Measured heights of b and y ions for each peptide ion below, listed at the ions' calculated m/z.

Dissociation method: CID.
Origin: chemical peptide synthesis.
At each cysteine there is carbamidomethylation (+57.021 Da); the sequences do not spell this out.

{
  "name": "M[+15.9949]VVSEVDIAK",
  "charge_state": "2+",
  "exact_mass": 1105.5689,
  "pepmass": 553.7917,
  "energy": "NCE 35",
  "m_z": [218.150,247.111,331.234,346.180,430.740,433.212,446.261,545.329,562.254,661.323,674.372,761.404,776.349,860.472,889.434,959.541,960.471],
  "rel": [30,310,50,590,20,40,100,240,10,30,130,1000,30,1000,30,30,30],
  "assignment": ["y2","b2","y3","b3","y8^2","b4","y4","y5","b5","b6","y6","y7","b7","y8","b8","y9","b9"]
}

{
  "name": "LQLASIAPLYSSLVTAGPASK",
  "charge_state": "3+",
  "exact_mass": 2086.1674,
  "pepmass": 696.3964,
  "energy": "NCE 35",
  "m_z": [234.145,242.150,355.234,402.235,422.250,426.271,459.256,465.766,509.282,513.303,530.293,590.814,626.387,631.341,647.356,730.409,731.401,787.943,794.477,831.459,843.493,866.978,907.561,923.520,930.525,987.549,1017.557,1070.625,1180.621,1244.688,1390.758],
  "rel": [10,180,130,50,10,90,170,10,20,40,50,40,150,140,40,210,390,130,20,340,80,500,40,1000,50,30,30,10,30,30,30],
  "assignment": ["y2","b2","b3","y4","y9^2","b4","y5","y10^2","y11^2","b5","y6","y12^2","b6","y7","y13^2","y8","y15^2","y16^2","b8","y17^2","y9","y18^2","b9","y19^2","y10","y20^2","y11","b10","y12","b12","y14"]
}

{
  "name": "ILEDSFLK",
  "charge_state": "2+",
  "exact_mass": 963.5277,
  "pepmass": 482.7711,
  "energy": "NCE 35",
  "m_z": [227.175,356.218,426.229,471.245,494.297,609.324,738.367,818.429,851.451],
  "rel": [260,30,20,10,20,100,1000,20,130],
  "assignment": ["b2","b3","y7^2","b4","y4","y5","y6","b7","y7"]
}

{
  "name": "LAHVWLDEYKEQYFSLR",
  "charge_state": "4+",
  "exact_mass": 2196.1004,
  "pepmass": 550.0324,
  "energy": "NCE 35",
  "m_z": [175.119,261.655,288.203,304.171,322.187,343.187,360.713,375.235,407.216,411.880,418.227,419.221,421.256,454.894,482.748,493.237,504.921,522.303,530.931,535.785,559.275,564.280,592.958,607.335,608.298,617.317,625.981,637.309,671.667,675.004,681.838,685.367,692.848,695.346,720.419,739.352,756.878,795.894,835.446,838.409,911.944,964.489,1127.552],
  "rel": [10,90,50,50,20,50,230,540,10,40,350,40,40,20,190,240,80,470,150,130,30,20,60,190,160,310,10,20,20,10,530,100,20,50,170,1000,620,70,60,540,20,20,20],
  "assignment": ["y1","y4^2","y2","b5^2","b3","y5^2","b6^2","y3","y6^2","y9^3","b7^2","b10^3","b4","y10^3","b8^2","y11^3","b12^3","y4","y12^3","y8^2","b13^3","b9^2","y13^3","b5","b14^3","y9^2","y14^3","b15^3","y15^3","b16^3","y10^2","y5","b11^2","y16^3","b6","y11^2","b12^2","y12^2","b7","b13^2","b14^2","b8","b9"]
}

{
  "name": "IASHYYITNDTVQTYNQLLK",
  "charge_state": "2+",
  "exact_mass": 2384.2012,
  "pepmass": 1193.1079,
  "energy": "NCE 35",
  "m_z": [373.281,409.219,501.340,572.283,604.338,615.382,689.836,718.873,735.346,778.446,804.389,848.430,879.493,907.470,942.942,949.478,989.002,1007.552,1057.531,1063.521,1101.047,1106.620,1120.055,1136.566,1178.548,1207.668,1279.595,1322.695,1378.664,1436.738,1506.722,1537.786,1607.770,1650.870,1770.833,1813.933,1884.876,1976.996],
  "rel": [30,30,30,220,20,120,20,30,420,160,20,510,330,20,20,140,20,490,280,240,240,170,60,30,240,350,100,260,330,360,250,1000,110,480,80,410,40,150],
  "assignment": ["y3","b4","y4","b5","y10^2","y5","b12^2","y12^2","b6","y6","b14^2","b7","y7","y15^2","b16^2","b8","y16^2","y8","y17^2","b9","y18^2","y9","b19^2","y19^2","b10","y10","b11","y11","b12","y12","b13","y13","b14","y14","b15","y15","b16","y16"]
}

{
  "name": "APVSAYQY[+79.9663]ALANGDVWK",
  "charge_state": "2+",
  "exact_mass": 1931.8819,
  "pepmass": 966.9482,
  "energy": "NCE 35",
  "m_z": [333.192,355.198,426.235,432.261,451.740,487.259,547.287,589.298,604.309,608.774,672.803,717.357,718.352,754.334,789.389,833.369,882.903,902.473,931.430,960.386,973.510,1031.423,1144.507,1215.545,1216.540,1329.588,1344.598,1386.609,1501.636,1507.662,1578.699,1600.704,1665.731,1764.799,1786.784],
  "rel": [140,70,70,160,10,20,80,170,330,30,50,120,700,120,1000,230,120,440,340,10,120,300,600,450,660,270,120,60,100,440,170,120,180,30,40],
  "assignment": ["y2","b4","b5","y3","y8^2","y9^2","y4","b6","y5","y10^2","y11^2","b7","y6","y12^2","y7","y14^2","y15^2","y8","y16^2","b8","y9","b9","b10","b11","y10","b12","y11","b13","b14","y12","y13","b15","y14","y15","b16"]
}

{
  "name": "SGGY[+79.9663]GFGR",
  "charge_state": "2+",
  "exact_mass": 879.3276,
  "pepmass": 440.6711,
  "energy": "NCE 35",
  "m_z": [145.061,175.119,202.082,232.140,368.644,379.209,397.155,436.230,502.133,649.202,679.260,706.223,736.281,793.303],
  "rel": [70,40,100,220,1000,100,570,330,40,60,210,10,390,60],
  "assignment": ["b2","y1","b3","y2","y6^2","y3","y7^2","y4","b5","b6","y5","b7","y6","y7"]
}

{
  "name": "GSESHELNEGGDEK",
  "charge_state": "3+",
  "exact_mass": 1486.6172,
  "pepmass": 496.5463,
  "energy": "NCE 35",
  "m_z": [145.061,276.155,317.638,370.664,374.659,391.182,427.686,431.201,448.204,505.225,520.718,564.252,606.742,607.768,627.237,634.268,671.263,672.289,740.321,748.311,854.364],
  "rel": [39,416,39,156,273,26,325,39,273,1000,117,39,506,428,39,559,39,922,338,286,117],
  "assignment": ["b2","y2","y6^2","b7^2","y7^2","y3","b8^2","y8^2","y4","y5","b10^2","y10^2","b12^2","y11^2","b6","y6","b13^2","y12^2","b7","y7","b8"]
}

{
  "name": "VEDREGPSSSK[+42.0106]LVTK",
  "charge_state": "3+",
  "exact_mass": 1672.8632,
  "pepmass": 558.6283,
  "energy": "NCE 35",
  "m_z": [229.118,248.160,315.713,343.659,344.145,347.229,359.229,392.185,402.745,435.701,460.313,479.217,494.787,500.246,522.733,523.298,587.819,607.786,629.289,630.419,664.328,665.870,686.310,713.862,717.451,723.383,764.386,787.905,804.483,870.395,891.515,957.427,988.567],
  "rel": [110,70,10,10,10,50,20,50,50,100,90,40,110,30,30,30,10,30,30,110,90,40,110,260,190,1000,120,320,180,60,70,10,10],
  "assignment": ["b2","y2","y5^2","b6^2","b3","y3","y6^2","b7^2","y7^2","b8^2","y4","b9^2","y9^2","b4","b10^2","y10^2","y11^2","b11^2","b5","y5","b12^2","y12^2","b6","b13^2","y6","y13^2","b14^2","y14^2","y7","b8","y8","b9","y9"]
}

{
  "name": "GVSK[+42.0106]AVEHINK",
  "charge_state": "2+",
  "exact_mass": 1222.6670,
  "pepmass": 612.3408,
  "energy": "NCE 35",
  "m_z": [243.140,244.129,261.156,357.195,374.240,414.235,425.725,482.267,485.272,490.780,511.299,534.296,539.288,584.340,640.341,713.383,739.410,810.447,850.442,963.526,980.552,1067.584,1077.569],
  "rel": [40,60,200,20,110,30,20,40,90,170,310,1000,50,120,360,60,420,630,180,440,70,130,270],
  "assignment": ["b5^2","b3","y2","b7^2","y3","b4","b8^2","b9^2","b5","y8^2","y4","y9^2","b10^2","b6","y5","b7","y6","y7","b8","b9","y8","y9","b10"]
}